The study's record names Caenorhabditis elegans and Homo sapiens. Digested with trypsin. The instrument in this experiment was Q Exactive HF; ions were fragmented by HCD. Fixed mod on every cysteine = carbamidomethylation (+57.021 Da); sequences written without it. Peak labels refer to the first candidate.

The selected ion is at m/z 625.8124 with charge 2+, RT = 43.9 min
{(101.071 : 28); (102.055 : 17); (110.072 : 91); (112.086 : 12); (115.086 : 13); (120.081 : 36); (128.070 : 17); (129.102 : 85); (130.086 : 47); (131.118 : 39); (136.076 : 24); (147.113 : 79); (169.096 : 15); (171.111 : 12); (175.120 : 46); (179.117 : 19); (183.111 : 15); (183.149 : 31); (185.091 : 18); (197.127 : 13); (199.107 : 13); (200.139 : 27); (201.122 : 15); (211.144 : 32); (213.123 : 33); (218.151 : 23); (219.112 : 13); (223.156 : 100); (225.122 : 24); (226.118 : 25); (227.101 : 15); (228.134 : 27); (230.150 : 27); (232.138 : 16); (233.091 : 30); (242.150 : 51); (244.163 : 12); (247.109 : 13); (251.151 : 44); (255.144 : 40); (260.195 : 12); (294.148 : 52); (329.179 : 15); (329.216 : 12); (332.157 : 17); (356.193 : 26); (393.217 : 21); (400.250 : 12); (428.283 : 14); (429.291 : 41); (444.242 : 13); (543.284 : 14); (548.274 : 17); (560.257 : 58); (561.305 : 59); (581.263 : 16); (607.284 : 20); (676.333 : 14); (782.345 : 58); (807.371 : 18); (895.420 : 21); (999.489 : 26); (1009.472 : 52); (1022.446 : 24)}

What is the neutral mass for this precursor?
1249.610 Da, from (m/z − 1.00728) × 2.

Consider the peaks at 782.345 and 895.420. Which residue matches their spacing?
A gap of 113.075 fits leucine or isoleucine (L/I), residue mass 113.084.

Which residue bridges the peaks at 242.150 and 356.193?
The step is 114.043; asparagine (N) has residue mass 114.043 and matches it.

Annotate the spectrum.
{"175.120": "y1 +R", "232.138": "y2 +G", "782.345": "y7", "895.420": "y8 +I", "1009.472": "y9 +N", "242.150": "b2 +LQ", "356.193": "b3 +N", "560.257": "y10-H2O++", "225.122": "b2-NH3", "101.071": "imm Q", "102.055": "imm E", "112.086": "imm R-NH3", "136.076": "imm Y"}

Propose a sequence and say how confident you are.
* LQNIGNSYEGR (98%)

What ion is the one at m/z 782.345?
The signal at m/z 782.345 is annotated y7: the last 7 residues (GNSYEGR), charge 1+.

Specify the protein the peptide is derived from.
Peptidase M14 carboxypeptidase A domain-containing protein (CELE_F02D8.4, G5EC96, Caenorhabditis elegans), residues 142 to 152.

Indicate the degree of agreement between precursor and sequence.
m/z (calc) = 625.8098; error = +4.1 ppm.

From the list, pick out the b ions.
b2 and b3.